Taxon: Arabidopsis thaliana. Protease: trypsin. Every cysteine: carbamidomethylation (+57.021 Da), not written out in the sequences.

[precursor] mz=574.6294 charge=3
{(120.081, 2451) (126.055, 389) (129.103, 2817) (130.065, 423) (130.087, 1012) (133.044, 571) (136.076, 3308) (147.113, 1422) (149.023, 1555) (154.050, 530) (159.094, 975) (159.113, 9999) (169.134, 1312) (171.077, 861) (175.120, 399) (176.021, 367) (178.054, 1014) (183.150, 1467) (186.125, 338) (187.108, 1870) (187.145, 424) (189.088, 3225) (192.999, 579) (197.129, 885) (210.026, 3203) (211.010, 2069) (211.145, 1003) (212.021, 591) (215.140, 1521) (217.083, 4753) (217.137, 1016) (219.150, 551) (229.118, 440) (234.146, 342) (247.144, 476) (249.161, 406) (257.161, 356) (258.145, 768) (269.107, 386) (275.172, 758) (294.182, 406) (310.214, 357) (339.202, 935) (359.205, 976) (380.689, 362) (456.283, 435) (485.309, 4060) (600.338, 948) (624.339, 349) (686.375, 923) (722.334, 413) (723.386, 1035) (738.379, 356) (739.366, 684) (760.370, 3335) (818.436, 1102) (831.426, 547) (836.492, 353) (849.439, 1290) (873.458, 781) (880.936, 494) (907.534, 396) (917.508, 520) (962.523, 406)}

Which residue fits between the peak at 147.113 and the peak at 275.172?
Gap of 128.059 observed, consistent with residue mass 128.059 for glutamine (Q).

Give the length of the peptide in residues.
Length: 14 residues.

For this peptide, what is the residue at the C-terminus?
K = lysine.

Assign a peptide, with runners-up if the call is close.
{"VDKITEYLCDPLQK": "99%"}

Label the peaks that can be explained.
y4 (485.309), y6 (760.370), Y immonium (136.076), y1-H2O (129.103), a2 (187.108), y1 (147.113), b7 (849.439), y1-NH3 (130.087), y5 (600.338), internal-PLQ (339.202), b6 (686.375), y7 (873.458), y2-NH3 (258.145), y2 (275.172), C(cam) immonium (133.044), b7-H2O (831.426), b4 (456.283), b8 (962.523), y6²⁺ (380.689), y2-H2O (257.161)

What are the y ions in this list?
y1, y2, y4, y5, y6 and y7.

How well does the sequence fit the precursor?
Theoretical m/z 574.6308; mass error -2.4 ppm.

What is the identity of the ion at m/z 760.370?
The ion y6 gives the peak at m/z 760.370; it corresponds to the last 6 residues (CDPLQK), charge 1+.

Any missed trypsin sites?
Yes, 1; the enzyme did not cut after K3.